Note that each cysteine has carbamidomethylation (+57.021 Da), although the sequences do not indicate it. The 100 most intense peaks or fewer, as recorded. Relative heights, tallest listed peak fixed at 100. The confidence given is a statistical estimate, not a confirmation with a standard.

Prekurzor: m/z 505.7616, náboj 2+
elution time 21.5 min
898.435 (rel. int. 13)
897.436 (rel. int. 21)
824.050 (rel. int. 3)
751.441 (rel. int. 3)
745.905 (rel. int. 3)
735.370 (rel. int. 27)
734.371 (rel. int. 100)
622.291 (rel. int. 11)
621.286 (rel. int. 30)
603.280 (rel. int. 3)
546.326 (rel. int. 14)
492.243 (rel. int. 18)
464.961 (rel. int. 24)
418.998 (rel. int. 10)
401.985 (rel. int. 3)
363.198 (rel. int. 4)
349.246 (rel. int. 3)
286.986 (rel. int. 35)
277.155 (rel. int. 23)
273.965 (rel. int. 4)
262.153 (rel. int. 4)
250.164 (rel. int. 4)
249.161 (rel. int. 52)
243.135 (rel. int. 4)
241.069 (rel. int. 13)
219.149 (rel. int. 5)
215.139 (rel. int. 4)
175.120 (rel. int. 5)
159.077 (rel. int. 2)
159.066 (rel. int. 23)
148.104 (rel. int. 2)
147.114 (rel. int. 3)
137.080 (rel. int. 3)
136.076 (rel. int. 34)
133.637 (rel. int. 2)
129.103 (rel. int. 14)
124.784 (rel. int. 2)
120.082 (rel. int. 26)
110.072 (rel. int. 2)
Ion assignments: immonium Y at 136.076, immonium Y M+1 at 137.080, y1 at 175.120, internal-LQ[Deamidated]-CO at 215.139, internal-LQ[Deamidated] at 243.135, a2 at 249.161, a2 M+1 at 250.164, y2 at 262.153, b2 at 277.155, y3 at 363.198, y4 at 492.243, y5-H2O at 603.280, y5 at 621.286, y5 M+1 at 622.291, y6 at 734.371, y6 M+1 at 735.370, y7 at 897.436, y7 M+1 at 898.435
Peptide: IYLQ[Deamidated]ETSR, 0.99
Mods: deamidation on Q4
Calculated mass: 1009.5080 Da
Bonds covered: 7 of 7
Protein match: Zinc finger FYVE domain-containing protein 26 (ZFYVE26, Q68DK2)
Measured neutral mass: 1009.509 Da

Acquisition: The sample was prepared from Homo sapiens. Digestion of the proteins employed trypsin. How were the ions fragmented? By HCD.